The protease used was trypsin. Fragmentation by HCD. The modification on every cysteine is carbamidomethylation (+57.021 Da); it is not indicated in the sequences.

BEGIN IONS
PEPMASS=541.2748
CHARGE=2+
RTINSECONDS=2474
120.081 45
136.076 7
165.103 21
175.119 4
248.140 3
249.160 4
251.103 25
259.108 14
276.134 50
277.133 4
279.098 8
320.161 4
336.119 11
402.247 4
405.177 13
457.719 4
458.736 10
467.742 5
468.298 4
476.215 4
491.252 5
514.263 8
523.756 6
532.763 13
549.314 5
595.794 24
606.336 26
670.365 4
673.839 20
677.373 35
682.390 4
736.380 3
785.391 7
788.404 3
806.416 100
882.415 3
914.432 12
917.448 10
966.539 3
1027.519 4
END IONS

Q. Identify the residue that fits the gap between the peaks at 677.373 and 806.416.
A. A gap of 129.043 fits glutamine (Q) with deamidation, residue mass 129.043.

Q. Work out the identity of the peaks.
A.
120.081: imm F
175.119: y1
248.140: a2
259.108: b2-NH3
276.134: b2
402.247: y3
405.177: b3
467.742: y8^2
476.215: b4
532.763: precursor-NH3^2
549.314: y4
606.336: y5
677.373: y6
806.416: y7
917.448: y8-NH3

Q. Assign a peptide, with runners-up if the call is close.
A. FQQ[Deamidated]AGFNLR - firm, 99%

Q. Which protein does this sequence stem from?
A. Ubiquitin carboxyl-terminal hydrolase 16 (USP16, Q9Y5T5), residues 700 to 708.

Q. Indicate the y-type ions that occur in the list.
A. y1, y3, y4, y5, y6, y7 and y8.